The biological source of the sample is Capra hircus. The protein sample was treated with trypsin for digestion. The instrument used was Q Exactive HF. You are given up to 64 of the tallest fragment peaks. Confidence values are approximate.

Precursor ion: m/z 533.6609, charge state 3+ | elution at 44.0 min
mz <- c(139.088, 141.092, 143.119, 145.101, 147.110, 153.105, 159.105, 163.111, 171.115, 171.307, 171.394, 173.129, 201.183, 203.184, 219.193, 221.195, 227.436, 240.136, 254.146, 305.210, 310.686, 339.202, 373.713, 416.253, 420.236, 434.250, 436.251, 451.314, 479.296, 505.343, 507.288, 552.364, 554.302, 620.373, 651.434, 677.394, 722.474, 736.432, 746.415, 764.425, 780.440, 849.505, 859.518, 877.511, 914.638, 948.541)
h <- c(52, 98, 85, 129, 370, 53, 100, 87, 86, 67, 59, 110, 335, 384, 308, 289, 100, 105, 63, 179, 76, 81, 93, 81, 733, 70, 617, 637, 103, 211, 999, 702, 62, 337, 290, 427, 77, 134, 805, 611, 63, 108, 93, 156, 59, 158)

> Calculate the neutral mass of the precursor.
1597.961 Da, i.e. (m/z − 1.00728) × 3.

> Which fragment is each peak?
451.314 (y1 +K(+304.21)), 552.364 (y2 +T), 651.434 (y3 +V), 722.474 (y4 +A), 436.251 (b1 +(+304.21)-M), 507.288 (b2 +A), 620.373 (b3 +L), 677.394 (b4 +G), 764.425 (b5 +S), 877.511 (b6 +L), 948.541 (b7 +A), 746.415 (b5-H2O), 479.296 (a2), 736.432 (a5), 305.210 (whole tag)

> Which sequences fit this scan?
{"(+304.21)-MALGSLAVTK(+304.21)": 0.99}

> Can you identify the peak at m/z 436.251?
The identity of the m/z 436.251 peak is b1: the first residue (M), charge 1+.